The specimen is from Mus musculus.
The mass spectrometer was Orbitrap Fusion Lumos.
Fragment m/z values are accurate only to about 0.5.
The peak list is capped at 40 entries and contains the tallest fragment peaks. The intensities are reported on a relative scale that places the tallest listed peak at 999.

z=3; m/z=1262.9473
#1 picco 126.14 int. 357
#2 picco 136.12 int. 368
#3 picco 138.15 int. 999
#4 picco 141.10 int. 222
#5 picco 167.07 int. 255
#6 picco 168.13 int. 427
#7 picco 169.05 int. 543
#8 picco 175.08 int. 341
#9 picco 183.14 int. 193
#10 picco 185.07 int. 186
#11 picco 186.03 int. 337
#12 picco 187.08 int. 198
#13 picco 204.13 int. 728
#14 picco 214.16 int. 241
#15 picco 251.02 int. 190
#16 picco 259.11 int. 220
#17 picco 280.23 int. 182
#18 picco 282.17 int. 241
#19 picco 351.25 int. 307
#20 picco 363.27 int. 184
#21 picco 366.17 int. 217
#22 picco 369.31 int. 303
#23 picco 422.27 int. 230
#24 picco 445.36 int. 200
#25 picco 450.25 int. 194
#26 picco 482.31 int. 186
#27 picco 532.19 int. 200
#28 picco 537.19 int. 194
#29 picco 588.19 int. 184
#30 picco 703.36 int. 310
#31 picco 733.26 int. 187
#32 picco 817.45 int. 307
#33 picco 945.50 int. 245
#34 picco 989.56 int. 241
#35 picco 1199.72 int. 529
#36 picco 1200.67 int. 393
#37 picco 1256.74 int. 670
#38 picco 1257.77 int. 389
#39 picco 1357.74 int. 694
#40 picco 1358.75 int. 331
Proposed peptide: no reliable match
Precursor neutral mass: 3785.820 Da